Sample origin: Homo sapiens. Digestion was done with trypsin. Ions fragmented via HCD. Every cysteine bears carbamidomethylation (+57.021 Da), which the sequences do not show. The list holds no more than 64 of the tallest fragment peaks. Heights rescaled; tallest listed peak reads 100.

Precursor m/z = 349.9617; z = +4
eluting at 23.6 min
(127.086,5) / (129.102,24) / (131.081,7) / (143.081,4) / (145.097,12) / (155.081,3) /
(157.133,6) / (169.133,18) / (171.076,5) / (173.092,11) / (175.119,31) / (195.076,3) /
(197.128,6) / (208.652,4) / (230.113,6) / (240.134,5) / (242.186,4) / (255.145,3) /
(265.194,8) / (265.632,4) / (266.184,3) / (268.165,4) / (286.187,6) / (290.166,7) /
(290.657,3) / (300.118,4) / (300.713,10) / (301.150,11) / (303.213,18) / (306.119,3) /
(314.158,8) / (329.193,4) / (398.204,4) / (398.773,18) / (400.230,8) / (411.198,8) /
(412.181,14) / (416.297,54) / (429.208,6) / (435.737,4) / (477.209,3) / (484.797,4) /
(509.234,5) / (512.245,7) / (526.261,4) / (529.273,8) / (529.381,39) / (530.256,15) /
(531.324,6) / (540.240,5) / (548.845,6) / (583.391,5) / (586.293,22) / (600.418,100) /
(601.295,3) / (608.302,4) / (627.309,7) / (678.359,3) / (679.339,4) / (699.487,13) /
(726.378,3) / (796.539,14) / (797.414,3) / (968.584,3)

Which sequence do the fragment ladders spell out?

Since the precursor at m/z 349.9617 has charge 4+, its neutral mass is 1395.818 Da.

The y ions, taken from the C-terminus, build up from water plus a proton (19.018):
y1 175.119: +156.101 = R
y2 303.213: +128.094 = K
y3 416.297: +113.084 = L/I
y4 529.381: +113.084 = L/I
y5 600.418: +71.037 = A
y6 699.487: +99.069 = V
y7 796.539: +97.052 = P
y9 968.584: +172.045 = possibly D + G
Gap from the last y ion to MH+: 428.24 = unidentified residues

In the b series, reading runs from the N-terminus and begins at a proton (1.007):
b2 173.092: +172.085 = possibly A + T
b3 301.150: +128.058 = Q
b ion 601.295: +300.145 = unidentified residues
b ion 797.414: +196.119 = possibly P + V

Across the two ladders, b 301.150 to the complement of y 968.584: 128.10 = K

Result: [gap 172.085]QK[gap 172.045]PVALLKR, incomplete where a mass is shown. Any L could be I.

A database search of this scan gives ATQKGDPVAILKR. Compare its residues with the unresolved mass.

172.085 Da is AT, whose residues add up to 172.085.
172.045 Da is GD, whose residues add up to 172.048.
Its calculated mass is 1395.820 Da, and the precursor gives 1395.818.

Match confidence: 99%
What each peak is: 145.10 -> a2, 155.08 -> b2-H2O, 169.13 -> int. PV-CO, 173.09 -> b2, 175.12 -> y1, 197.13 -> int. PV, 208.65 -> y3++, 230.11 -> int. TQ, 242.19 -> int. LK, 265.19 -> y4++, 266.18 -> y7+++, 268.17 -> int. PVA, 286.19 -> y2-NH3, 300.71 -> y5++, 301.15 -> b3, 303.21 -> y2, 398.20 -> int. KGDP, 398.77 -> y7++, 416.30 -> y3, 429.21 -> int. QKGD, 484.80 -> y9++, 529.38 -> y4, 548.85 -> y10++, 583.39 -> y5-NH3, 600.42 -> y5, 601.30 -> b6, 699.49 -> y6, 796.54 -> y7, 797.41 -> b8, 968.58 -> y9